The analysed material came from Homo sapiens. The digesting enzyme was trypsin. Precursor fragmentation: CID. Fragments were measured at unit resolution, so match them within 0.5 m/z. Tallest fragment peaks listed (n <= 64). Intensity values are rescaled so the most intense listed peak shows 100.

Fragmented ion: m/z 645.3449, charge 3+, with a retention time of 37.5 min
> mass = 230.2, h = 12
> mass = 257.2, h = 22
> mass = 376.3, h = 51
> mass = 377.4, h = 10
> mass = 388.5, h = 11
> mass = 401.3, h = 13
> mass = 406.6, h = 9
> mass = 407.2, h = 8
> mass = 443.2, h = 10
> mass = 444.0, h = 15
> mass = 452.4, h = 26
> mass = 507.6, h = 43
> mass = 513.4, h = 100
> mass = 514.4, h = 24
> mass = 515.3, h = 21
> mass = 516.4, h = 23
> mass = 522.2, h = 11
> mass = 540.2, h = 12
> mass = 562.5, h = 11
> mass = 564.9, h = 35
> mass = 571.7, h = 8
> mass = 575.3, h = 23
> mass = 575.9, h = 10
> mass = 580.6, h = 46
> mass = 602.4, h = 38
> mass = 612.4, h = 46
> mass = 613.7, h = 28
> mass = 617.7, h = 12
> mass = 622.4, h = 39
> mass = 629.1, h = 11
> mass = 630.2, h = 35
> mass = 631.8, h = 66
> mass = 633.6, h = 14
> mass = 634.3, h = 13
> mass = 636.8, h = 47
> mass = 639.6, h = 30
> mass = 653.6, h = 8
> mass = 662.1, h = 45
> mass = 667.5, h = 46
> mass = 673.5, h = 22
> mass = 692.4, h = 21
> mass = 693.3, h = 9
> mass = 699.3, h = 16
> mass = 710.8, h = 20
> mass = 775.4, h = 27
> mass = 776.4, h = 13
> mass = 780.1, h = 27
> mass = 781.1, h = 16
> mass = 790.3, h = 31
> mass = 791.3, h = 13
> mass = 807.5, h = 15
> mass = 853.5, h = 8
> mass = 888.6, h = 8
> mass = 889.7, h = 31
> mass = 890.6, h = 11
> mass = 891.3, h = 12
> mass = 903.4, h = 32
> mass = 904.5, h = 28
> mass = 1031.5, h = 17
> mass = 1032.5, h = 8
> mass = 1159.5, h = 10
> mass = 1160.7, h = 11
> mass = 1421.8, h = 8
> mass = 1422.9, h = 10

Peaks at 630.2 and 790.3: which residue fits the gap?
The difference is 160.1, which corresponds to cysteine (C) with carbamidomethylation, residue mass 160.0.

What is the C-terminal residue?
K = lysine.

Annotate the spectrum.
y1 (376.3); y2 (513.4); y2++ (257.2); y3 (612.4); y4 (775.4); y9++ (710.8); b4 (630.2); b5 (790.3); b8 (1159.5); b8++ (580.6); b9++ (662.1); b10 (1421.8); b11++ (780.1); b6++ or y5++ (452.4); y6++ or b7++ (516.4); y5 or b6 (903.4); y6 or b7 (1031.5); precursor-H2O+++ (639.6); y1 isotope (377.4); y2 isotope (514.4); y4 isotope (776.4); b5 isotope (791.3)

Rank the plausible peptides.
[TMT6plex]-GLDDC[Carbamidomethyl]LQQYVHK[TMT6plex]
Confidence: confident
Could also be: none

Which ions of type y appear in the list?
y1, y2, y3, y4 and y9.

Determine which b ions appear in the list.
b4, b5, b8, b9, b10 and b11.